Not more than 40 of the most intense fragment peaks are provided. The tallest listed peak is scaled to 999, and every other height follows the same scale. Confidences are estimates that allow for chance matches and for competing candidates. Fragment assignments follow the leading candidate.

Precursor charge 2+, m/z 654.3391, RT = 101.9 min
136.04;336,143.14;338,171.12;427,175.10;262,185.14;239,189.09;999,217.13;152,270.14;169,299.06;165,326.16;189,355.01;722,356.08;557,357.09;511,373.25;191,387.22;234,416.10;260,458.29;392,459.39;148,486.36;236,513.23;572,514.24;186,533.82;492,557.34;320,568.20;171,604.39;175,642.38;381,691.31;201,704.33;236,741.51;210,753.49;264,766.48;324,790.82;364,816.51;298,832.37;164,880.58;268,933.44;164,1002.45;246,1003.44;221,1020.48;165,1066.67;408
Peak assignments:
189.09  y2 +LG
604.39  y6
171.12  b2 +AV
270.14  b3 +V
373.25  b4 +C
486.36  b5 +L
557.34  b6 +A
704.33  b7 +F
933.44  b9 +ND
1020.48  b10 +S
1002.45  b10-H2O
143.14  a2
458.29  a5
Sequence: AVVCLAFNDSVLG [very strong, 99%]
Chemical formula: C58H94N14O18S | Calculated mass: 1306.6591 Da | Bonds covered: 9 of 12 | Source protein: Target of rapamycin complex subunit LST8 (Mlst8, Q9DCJ1) | Location: 314-326 | Protein's organism: Mus musculus | Neutral mass: 1306.664 Da

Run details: The sample was sourced from Mus musculus. The sample: strain: Swiss; material: brain synaptic membrane fraction; time: postnatal day 15. Proteins were proteolysed with trypsin. Tandem mass spectra were obtained on Orbitrap Fusion by means of HCD fragmentation. Fragment masses are of low resolution, good to about 0.5 m/z.